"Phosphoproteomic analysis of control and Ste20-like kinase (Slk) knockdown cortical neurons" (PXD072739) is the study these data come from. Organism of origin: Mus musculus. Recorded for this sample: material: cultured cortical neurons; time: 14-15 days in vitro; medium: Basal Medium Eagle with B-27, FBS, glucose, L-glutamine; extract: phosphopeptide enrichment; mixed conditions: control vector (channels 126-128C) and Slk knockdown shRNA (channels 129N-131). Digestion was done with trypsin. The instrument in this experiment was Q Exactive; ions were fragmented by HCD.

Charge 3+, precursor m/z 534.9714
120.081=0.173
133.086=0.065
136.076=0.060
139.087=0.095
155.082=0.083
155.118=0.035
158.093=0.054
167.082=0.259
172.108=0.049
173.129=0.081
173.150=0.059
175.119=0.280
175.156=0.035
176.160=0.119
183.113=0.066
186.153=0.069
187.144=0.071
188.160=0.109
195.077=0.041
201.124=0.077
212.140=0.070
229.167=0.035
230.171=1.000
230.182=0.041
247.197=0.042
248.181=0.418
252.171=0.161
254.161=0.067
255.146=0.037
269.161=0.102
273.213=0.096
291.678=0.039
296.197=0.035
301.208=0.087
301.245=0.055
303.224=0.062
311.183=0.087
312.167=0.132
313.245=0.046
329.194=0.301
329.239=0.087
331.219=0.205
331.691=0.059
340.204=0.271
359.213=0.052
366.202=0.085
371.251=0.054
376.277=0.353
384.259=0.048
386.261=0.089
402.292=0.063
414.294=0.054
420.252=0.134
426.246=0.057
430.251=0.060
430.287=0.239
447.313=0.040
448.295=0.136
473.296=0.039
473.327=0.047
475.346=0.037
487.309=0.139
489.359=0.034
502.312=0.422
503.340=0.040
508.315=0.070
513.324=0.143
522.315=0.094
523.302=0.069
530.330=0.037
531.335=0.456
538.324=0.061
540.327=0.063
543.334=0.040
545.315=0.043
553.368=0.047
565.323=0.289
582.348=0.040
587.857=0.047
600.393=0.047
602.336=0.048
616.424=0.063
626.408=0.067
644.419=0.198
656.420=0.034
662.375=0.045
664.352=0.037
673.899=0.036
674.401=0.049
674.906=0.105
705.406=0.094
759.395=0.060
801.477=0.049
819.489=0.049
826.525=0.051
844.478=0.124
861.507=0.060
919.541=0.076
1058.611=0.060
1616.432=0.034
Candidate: [+229.1629]-TVTLLS[+79.9663]PPRPGR
Chance of being right: 99%
PTMs: a TMT 6/10/11-plex tag on the N-terminus and phosphorylation on S6 | Error: +4.1 ppm | Bond coverage: 8 of 11 | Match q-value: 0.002 | From protein: Protocadherin-8 (Pcdh8, Q7TSK3) | Species: Mus musculus | Residues the ladder does not order: L5-S6, P8-R9, P10-G11
Marked peaks:
y1: 175.12
y3: 329.19
y5: 582.35
y5++: 291.68
y6++: 340.20
b1: 331.22
b2: 430.29
b3: 531.34
b4: 644.42
y1-NH3: 158.09
y3-H2O: 311.18
y3-NH3: 312.17
y5-NH3: 565.32
y6-NH3: 662.38
y6-NH3++: 331.69
y8-H3PO4: 861.51
y10-H3PO4++: 538.32
y11-H3PO4++: 587.86
b3-H2O: 513.32
b4-H2O: 626.41
b6-H3PO4: 826.53
a1: 303.22
a2: 402.29
a3: 503.34
a4: 616.42
parent-H3PO4+++: 502.31
whole tag: 230.17